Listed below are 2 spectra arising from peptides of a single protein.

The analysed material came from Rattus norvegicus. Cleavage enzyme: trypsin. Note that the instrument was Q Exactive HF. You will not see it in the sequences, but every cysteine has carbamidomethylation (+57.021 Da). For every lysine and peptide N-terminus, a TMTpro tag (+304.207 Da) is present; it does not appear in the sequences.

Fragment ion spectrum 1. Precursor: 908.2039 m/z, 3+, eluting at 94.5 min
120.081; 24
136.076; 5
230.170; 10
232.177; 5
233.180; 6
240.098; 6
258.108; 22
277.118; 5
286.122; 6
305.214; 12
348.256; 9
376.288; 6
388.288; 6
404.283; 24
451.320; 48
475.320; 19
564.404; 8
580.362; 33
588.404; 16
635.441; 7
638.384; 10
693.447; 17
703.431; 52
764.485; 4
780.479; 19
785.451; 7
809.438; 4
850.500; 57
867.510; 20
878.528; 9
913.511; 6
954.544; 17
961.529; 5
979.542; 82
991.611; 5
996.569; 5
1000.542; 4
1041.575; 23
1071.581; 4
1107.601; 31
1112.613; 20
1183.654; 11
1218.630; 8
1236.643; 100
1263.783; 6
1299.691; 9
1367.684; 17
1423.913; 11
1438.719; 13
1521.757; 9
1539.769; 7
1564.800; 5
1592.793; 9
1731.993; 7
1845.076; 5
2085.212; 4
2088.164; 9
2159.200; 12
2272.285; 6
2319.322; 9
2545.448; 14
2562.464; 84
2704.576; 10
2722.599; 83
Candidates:
1. VAYFQSALDKLNEAIK (confidence 99%)
Peak annotations: 2722.599 p | 451.320 y1 | 404.283 b1 | 120.081 F immonium | 475.320 b2 | 2159.200 b14 | 305.214 cleaved tag | 1423.913 y7 | 638.384 b3 | 1299.691 b9 | 2088.164 b13 | 2319.322 y15 | 878.528 y5 | 564.404 y2 | 785.451 b4 | 635.441 y3 | 1731.993 b10 | 913.511 b5 | 2272.285 b15 | 376.288 a1 | 1845.076 b11 | 991.611 y6 | 136.076 Y immonium | 1071.581 b7 | 2085.212 y13 | 764.485 y4 | 1000.542 b6

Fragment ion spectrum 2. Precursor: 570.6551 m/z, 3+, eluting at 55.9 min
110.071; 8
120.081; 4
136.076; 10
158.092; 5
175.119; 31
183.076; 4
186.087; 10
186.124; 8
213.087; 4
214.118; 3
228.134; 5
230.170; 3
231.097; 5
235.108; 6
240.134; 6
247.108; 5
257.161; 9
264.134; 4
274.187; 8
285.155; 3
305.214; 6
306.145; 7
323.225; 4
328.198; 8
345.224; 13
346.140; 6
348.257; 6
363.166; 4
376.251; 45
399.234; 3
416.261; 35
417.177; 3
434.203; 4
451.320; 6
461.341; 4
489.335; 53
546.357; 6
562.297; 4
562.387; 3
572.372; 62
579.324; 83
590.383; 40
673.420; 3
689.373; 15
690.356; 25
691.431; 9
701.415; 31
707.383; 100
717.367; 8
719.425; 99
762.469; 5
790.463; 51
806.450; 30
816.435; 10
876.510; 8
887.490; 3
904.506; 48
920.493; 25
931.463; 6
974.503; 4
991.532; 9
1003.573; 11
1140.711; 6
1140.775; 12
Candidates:
1. ALTEANVQYAAVR (confidence 99%)
Peak annotations: 707.383 y6 | 719.425 b4 | 579.324 y5 | 572.372 b3-H2O | 489.335 b2 | 790.463 b5 | 904.506 b6 | 376.251 b1 | 590.383 b3 | 416.261 y4 | 701.415 b4-H2O | 175.119 y1 | 806.450 y7 | 920.493 y8 | 690.356 y6-NH3 | 345.224 y3 | 1003.573 b7 | 136.076 Y immonium | 186.087 AN internal | 691.431 a4 | 257.161 y2-NH3 | 991.532 y9 | 876.510 a6 | 186.124 NV-CO internal | 274.187 y2 | 328.198 y3-NH3 | 306.145 YAA internal | 305.214 cleaved tag | 348.257 a1 | 235.108 YA internal | 158.092 y1-NH3 | 762.469 a5 | 228.134 VQ internal | 231.097 TE internal | 974.503 y9-NH3 | 562.297 y5-NH3 | 461.341 a2 | 363.166 QYA internal | 213.087 TE-H2O internal | 434.203 QYAA internal | 285.155 ANV internal | 562.387 a3 | 399.234 y4-NH3 | 214.118 NV internal

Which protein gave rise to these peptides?
Tyrosine-protein phosphatase non-receptor type 23 (Ptpn23, O88902).

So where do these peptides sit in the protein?
VAYFQSALDKLNEAIK (95-110), ALTEANVQYAAVR (456-468).

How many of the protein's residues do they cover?
Coverage 2% (29/1499 residues).